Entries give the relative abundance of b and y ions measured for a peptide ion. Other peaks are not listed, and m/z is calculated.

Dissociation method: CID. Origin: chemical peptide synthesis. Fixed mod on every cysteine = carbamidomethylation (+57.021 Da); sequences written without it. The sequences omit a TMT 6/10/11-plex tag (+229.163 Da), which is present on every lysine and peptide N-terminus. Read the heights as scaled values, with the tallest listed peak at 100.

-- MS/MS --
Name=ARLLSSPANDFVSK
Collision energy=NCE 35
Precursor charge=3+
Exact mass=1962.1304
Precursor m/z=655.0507
#	M/Z	intensity	ion
1	376.276	7	y1
2	429.274	4	b6²⁺
3	463.308	42	y2
4	477.800	2	b7²⁺
5	513.319	4	b8²⁺
6	553.806	3	y8²⁺
7	562.376	26	y3
8	570.393	13	b3
9	597.322	2	y9²⁺
10	627.854	100	b10²⁺
11	640.838	2	y10²⁺
12	683.477	1	b4
13	701.388	42	b11²⁺
14	709.445	29	y4
15	750.922	28	b12²⁺
16	753.922	2	y12²⁺
17	770.509	1	b5
18	794.438	6	b13²⁺
19	824.472	6	y5
20	857.541	4	b6
21	938.514	3	y6
22	1009.552	1	y7
23	1025.630	3	b8
24	1106.604	2	y8
25	1254.700	2	b10

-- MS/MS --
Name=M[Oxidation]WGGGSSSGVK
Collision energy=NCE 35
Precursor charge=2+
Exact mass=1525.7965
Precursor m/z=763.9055
#	M/Z	intensity	ion
1	376.276	80	y1
2	377.206	46	b1
3	475.344	9	y2
4	532.366	36	y3
5	563.285	23	b2
6	575.806	7	y10²⁺
7	619.398	27	y4
8	620.306	18	b3
9	677.328	10	b4
10	706.430	31	y5
11	734.349	23	b5
12	793.462	15	y6
13	821.381	11	b6
14	850.483	20	y7
15	907.505	32	y8
16	908.413	21	b7
17	964.526	73	y9
18	995.445	22	b8
19	1052.467	11	b9
20	1150.605	100	y10
21	1151.535	77	b10

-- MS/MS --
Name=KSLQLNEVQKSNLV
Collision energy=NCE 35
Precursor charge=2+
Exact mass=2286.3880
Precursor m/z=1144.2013
#	M/Z	intensity	ion
1	587.428	15	b1
2	636.390	2	b7²⁺
3	674.460	11	b2
4	685.924	8	b8²⁺
5	686.904	8	y10²⁺
6	787.544	12	b3
7	789.503	18	y5
8	915.603	28	b4
9	917.562	15	y6
10	928.582	57	b10²⁺
11	972.098	28	b11²⁺
12	1016.630	18	y7
13	1028.687	80	b5
14	1085.662	100	b13²⁺
15	1259.716	12	y9
16	1271.772	28	b7
17	1370.841	22	b8
18	1372.800	11	y10
19	1498.899	18	b9
20	1500.858	9	y11
21	1613.942	6	y12
22	1700.974	20	y13

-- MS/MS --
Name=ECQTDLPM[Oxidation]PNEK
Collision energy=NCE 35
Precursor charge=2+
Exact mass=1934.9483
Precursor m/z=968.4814
#	M/Z	intensity	ion
1	376.276	5	y1
2	716.414	32	y4
3	748.350	5	b4
4	863.377	100	b5
5	976.461	21	b6
6	1073.586	37	y7
7	1220.549	11	b8

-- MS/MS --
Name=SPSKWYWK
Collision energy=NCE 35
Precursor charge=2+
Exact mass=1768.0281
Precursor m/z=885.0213
#	M/Z	intensity	ion
1	317.202	7	b1
2	376.276	19	y1
3	429.776	1	b4²⁺
4	501.287	2	b3
5	522.816	4	b5²⁺
6	562.355	21	y2
7	604.347	8	b6²⁺
8	634.881	5	y5²⁺
9	678.397	2	y6²⁺
10	697.387	9	b7²⁺
11	725.418	19	y3
12	726.924	100	y7²⁺
13	858.545	13	b4
14	911.498	15	y4
15	1044.624	11	b5
16	1207.688	17	b6
17	1268.756	3	y5
18	1355.788	2	y6
19	1393.767	10	b7
20	1452.840	23	y7

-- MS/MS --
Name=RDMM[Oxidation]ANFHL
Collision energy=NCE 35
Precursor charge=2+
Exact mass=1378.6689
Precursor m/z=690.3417
#	M/Z	intensity	ion
1	269.161	4	y2
2	501.298	12	b2
3	556.265	8	b7²⁺
4	601.309	19	y5
5	624.794	100	b8²⁺
6	879.385	12	y7
7	964.454	4	b6
8	1111.523	12	b7

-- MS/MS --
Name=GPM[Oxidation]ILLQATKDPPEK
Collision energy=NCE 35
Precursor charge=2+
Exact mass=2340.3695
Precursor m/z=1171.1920
#	M/Z	intensity	ion
1	376.276	4	y1
2	505.318	3	y2
3	602.371	4	y3
4	699.424	100	y4
5	757.448	2	b5
6	814.451	2	y5
7	821.984	5	b11²⁺
8	870.532	2	b6
9	998.591	2	b7
10	1028.100	2	y14²⁺
11	1069.628	2	b8
12	1272.756	3	y7
13	1343.793	2	y8
14	1471.852	2	y9
15	1527.933	3	b10
16	1584.936	1	y10
17	1642.960	88	b11

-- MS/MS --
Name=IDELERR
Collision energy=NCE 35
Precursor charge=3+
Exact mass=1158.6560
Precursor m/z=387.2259
#	M/Z	intensity	ion
1	166.114	40	y2²⁺
2	175.119	15	y1
3	230.635	4	y3²⁺
4	287.177	70	y4²⁺
5	331.220	6	y2
6	343.254	17	b1
7	351.698	100	y5²⁺
8	409.212	2	y6²⁺
9	458.281	85	b2
10	460.263	6	y3
11	493.279	18	b6²⁺
12	587.324	35	b3
13	700.408	3	b4
14	829.450	12	b5

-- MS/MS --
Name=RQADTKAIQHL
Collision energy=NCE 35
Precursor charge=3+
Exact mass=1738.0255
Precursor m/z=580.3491
#	M/Z	intensity	ion
1	269.161	17	y2
2	350.701	41	b4²⁺
3	386.271	3	b1
4	397.219	2	y3
5	510.303	2	y4
6	514.330	3	b2
7	520.327	21	y7²⁺
8	615.372	16	b7²⁺
9	671.914	34	b8²⁺
10	700.394	24	b4
11	735.943	100	b9²⁺
12	804.473	7	b10²⁺
13	1039.646	10	y7

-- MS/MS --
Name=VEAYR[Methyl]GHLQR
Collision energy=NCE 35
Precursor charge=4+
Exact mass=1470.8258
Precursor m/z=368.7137
#	M/Z	intensity	ion
1	175.119	13	y1
2	208.634	28	y3²⁺
3	260.824	1	y6³⁺
4	277.164	5	y4²⁺
5	303.178	60	y2
6	305.675	7	y5²⁺
7	315.179	7	y7³⁺
8	329.239	48	b1
9	338.858	77	y8³⁺
10	352.864	49	b7³⁺
11	390.559	2	b8³⁺
12	390.733	6	y6²⁺
13	416.262	55	y3
14	431.753	8	b5²⁺
15	433.245	7	b9³⁺
16	458.281	42	b2
17	460.264	22	b6²⁺
18	472.265	25	y7²⁺
19	507.783	33	y8²⁺
20	529.318	100	b3
21	553.320	2	y4
22	572.305	18	y9²⁺
23	585.335	7	b8²⁺
24	610.342	3	y5
25	692.382	1	b4

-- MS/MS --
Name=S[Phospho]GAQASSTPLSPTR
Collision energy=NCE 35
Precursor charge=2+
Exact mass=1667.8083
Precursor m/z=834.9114
#	M/Z	intensity	ion
1	276.167	1	y2
2	373.219	20	y3
3	386.222	1	y7²⁺
4	397.169	20	b1
5	454.190	4	b2
6	460.251	30	y4
7	473.254	14	y9²⁺
8	508.772	1	y10²⁺
9	525.227	20	b3
10	572.801	4	y11²⁺
11	573.336	16	y5
12	608.320	4	y12²⁺
13	636.831	5	y13²⁺
14	653.286	36	b4
15	670.388	100	y6
16	724.323	31	b5
17	771.436	77	y7
18	811.355	25	b6
19	858.468	24	y8
20	898.387	2	b7
21	945.500	29	y9
22	999.435	8	b8
23	1016.537	38	y10
24	1096.487	7	b9
25	1144.596	24	y11
26	1209.571	17	b10
27	1215.633	6	y12
28	1272.654	48	y13
29	1296.603	3	b11
30	1494.704	3	b13